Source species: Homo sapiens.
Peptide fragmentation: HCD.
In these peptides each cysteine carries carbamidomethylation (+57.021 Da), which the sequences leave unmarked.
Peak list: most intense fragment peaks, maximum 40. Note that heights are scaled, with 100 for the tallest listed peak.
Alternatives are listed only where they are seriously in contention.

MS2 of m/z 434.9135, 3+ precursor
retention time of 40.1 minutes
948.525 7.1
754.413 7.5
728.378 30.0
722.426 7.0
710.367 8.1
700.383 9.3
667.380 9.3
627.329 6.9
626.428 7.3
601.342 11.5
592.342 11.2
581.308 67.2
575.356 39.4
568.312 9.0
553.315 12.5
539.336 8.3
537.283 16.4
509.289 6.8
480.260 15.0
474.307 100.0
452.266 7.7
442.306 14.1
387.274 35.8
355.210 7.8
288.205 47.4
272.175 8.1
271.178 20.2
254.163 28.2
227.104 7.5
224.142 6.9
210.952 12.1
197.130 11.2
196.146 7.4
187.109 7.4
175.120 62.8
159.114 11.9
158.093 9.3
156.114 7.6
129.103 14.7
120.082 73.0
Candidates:
1) TPRPEFTSVIR, very high
PTMs: none
Intensity explained: 81%
Cleavages seen: 9 of 10
Protein: Neuronal PAS domain-containing protein 1 (NPAS1, Q99742)
Protein positions: 489-499
Observed mass: 1301.719 Da
Residues whose order the peaks leave open: P2-R3
Annotated peaks: 175.120 [y1]; 288.205 [y2]; 387.274 [y3]; 474.307 [y4]; 575.356 [y5]; 722.426 [y6]; 948.525 [y8]; 601.342 [y10(2+)]; 355.210 [b3]; 452.266 [b4]; 581.308 [b5]; 728.378 [b6]; 158.093 [y1-NH3]; 271.178 [y2-NH3]; 592.342 [y10-H2O(2+)]; 710.367 [b6-H2O]; 553.315 [a5]; 700.383 [a6]; 159.114 [internal SV-CO]; 187.109 [internal SV]; 227.104 [internal PE]; 254.163 [internal PR]; 480.260 [internal PRPE]; 627.329 [internal PRPEF]; 120.082 [imm. F]